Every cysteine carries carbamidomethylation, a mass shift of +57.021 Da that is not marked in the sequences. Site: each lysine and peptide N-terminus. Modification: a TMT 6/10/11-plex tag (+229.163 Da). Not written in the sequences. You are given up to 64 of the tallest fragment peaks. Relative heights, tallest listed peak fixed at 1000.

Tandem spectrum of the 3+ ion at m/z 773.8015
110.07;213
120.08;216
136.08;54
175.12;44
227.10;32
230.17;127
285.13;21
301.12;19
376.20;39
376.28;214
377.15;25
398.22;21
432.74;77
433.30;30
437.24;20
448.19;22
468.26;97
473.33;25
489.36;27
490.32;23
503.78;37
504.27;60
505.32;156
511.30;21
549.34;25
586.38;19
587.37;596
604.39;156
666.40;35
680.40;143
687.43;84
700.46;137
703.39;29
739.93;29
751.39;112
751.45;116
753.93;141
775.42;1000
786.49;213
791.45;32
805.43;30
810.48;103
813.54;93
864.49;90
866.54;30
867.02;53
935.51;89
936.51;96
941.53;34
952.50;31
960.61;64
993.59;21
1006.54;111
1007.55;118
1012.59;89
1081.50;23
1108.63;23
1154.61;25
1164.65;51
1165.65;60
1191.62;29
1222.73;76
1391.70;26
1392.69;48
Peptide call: GTSIVVPEPLHFLLPGGK
Assignment confidence: 99%
PTMs: only the fixed ones
Chemical formula: C104[13C]8H181N23[15N]2O27
Mass error: +2.5 ppm
Explained intensity: 47%
Backbone bonds with an ion: 11 of 17
Taxon: Rattus norvegicus
Measured neutral mass: 2318.383 Da
Annotated peaks:
110.07;213 "immonium H"
120.08;216 "immonium F"
136.08;54 "?"
175.12;44 "?"
227.10;32 "int. PE"
230.17;127 "intact tag"
285.13;21 "int. HF"
301.12;19 "?"
376.20;39 "?"
376.28;214 "y1"
377.15;25 "?"
398.22;21 "int. LHF"
432.74;77 "?"
433.30;30 "y2"
437.24;20 "int. PEPL"
448.19;22 "?"
468.26;97 "?"
473.33;25 "?"
489.36;27 "?"
490.32;23 "y3"
503.78;37 "?"
504.27;60 "?"
505.32;156 "?"
511.30;21 "int. LHFL"
549.34;25 "y8^2"
586.38;19 "?"
587.37;596 "y4"
604.39;156 "?"
666.40;35 "?"
680.40;143 "b11^2"
687.43;84 "b5"
700.46;137 "y5"
703.39;29 "?"
739.93;29 "?"
751.39;112 "?"
751.45;116 "?"
753.93;141 "b12^2"
775.42;1000 "?"
786.49;213 "b6"
791.45;32 "?"
805.43;30 "?"
810.48;103 "b13^2"
813.54;93 "y6"
864.49;90 "?"
866.54;30 "?"
867.02;53 "b14^2"
935.51;89 "?"
936.51;96 "?"
941.53;34 "?"
952.50;31 "?"
960.61;64 "y7"
993.59;21 "?"
1006.54;111 "?"
1007.55;118 "?"
1012.59;89 "b8"
1081.50;23 "?"
1108.63;23 "?"
1154.61;25 "?"
1164.65;51 "?"
1165.65;60 "?"
1191.62;29 "?"
1222.73;76 "b10"
1391.70;26 "?"
1392.69;48 "?"

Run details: Taxonomy: Rattus norvegicus. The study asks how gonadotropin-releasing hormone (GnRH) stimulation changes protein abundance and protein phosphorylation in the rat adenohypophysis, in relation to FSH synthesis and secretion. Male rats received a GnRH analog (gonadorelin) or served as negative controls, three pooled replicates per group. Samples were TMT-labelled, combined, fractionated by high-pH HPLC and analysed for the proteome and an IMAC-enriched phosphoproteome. Peptides were generated by digestion with trypsin. Fragmentation was carried out by HCD, with Q Exactive HF as the instrument.